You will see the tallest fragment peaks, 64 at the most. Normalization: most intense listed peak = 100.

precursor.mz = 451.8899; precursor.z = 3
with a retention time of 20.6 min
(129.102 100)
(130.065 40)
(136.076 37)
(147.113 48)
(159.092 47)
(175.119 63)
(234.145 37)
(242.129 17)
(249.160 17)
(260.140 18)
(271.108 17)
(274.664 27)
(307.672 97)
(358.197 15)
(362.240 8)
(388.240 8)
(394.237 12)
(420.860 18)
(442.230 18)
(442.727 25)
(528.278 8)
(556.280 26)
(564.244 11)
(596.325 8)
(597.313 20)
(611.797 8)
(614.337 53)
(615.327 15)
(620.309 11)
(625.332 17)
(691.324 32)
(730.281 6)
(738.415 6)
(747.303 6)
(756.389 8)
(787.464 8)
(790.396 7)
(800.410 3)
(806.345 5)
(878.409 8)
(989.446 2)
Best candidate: NQYREDWKSK, probability 99%
Molecular formula: C59H88N18O19; Precursor mass error: +0.4 ppm; Explained intensity: 39%; Taxon: Mus musculus; Order taken from the database: Y3-D6
Peak identities: 129.102 (y1-H2O+); 136.076 (immonium Y); 147.113 (y1+); 159.092 (immonium W); 234.145 (y2+); 274.664 (y4++); 362.240 (y3+); 556.280 (y8++); 564.244 (internal-YRED); 611.797 (y9-NH3++); 620.309 (y9++); 806.345 (b6+)

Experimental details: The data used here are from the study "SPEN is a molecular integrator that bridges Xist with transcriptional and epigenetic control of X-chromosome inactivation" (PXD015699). Taxonomy: Mus musculus. Sample conditions: material: nuclear extract; extract: GFP-trap immunoprecipitate. Enzyme used for proteolysis: trypsin. Tandem mass spectra were obtained on Q Exactive HF-X by means of HCD fragmentation.